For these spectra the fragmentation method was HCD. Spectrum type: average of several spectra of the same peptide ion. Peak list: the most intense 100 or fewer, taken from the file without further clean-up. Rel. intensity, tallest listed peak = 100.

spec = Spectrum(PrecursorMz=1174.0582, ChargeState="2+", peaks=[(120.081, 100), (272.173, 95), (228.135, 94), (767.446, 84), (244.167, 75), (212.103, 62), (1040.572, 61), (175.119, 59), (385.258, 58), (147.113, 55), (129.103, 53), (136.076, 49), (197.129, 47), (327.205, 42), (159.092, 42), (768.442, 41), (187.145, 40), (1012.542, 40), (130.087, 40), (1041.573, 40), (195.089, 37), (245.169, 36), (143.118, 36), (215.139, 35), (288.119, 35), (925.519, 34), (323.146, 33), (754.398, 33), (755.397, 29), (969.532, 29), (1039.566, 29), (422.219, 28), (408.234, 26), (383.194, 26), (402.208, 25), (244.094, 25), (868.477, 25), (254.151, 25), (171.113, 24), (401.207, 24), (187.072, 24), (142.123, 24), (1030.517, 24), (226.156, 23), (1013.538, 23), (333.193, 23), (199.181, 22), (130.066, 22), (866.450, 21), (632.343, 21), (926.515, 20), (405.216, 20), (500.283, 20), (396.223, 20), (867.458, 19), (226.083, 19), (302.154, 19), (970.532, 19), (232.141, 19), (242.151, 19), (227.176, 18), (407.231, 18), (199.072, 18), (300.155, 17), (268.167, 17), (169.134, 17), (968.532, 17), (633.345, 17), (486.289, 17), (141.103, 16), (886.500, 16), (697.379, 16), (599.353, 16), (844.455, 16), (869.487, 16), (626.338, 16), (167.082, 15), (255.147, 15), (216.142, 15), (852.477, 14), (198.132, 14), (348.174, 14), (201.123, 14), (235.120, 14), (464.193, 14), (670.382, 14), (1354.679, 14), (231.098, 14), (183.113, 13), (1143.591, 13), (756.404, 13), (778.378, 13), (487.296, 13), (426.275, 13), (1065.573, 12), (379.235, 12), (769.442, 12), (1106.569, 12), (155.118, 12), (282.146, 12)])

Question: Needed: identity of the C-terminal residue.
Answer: Arginine, R.

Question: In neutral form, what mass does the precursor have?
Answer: It is 2346.102 Da, since (m/z − 1.00728) × 2 gives that value.

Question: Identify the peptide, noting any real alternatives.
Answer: VQVVM[Oxidation]SDM[Oxidation]APNMSGTPAVDIPR, confident

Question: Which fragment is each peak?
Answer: y2 = 272.17, b2 = 228.14, y7 = 767.45, y1 = 175.12, y3 = 385.26, b3 = 327.21, y7 iso1 = 768.44, y10 = 1012.54, y9 = 925.52, PAVD internal = 383.19, y8 = 868.48, y10 iso1 = 1013.54, y9 iso1 = 926.52, y4 = 500.28, PAV internal = 268.17, y5 = 599.35, y8 iso1 = 869.49, y2-NH3 = 255.15, y6 = 670.38, y13 = 1354.68, y11 = 1143.59, y15-NH3^2+ = 778.38, b4 = 426.28, y7 iso2 = 769.44

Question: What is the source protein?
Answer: Ribosomal RNA large subunit methyltransferase E (rlmE, P0C0R7), residues 118 to 139.

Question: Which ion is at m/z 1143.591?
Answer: The ion observed at m/z 1143.591 is y11. It represents the last 11 residues (MSGTPAVDIPR), charge 1+.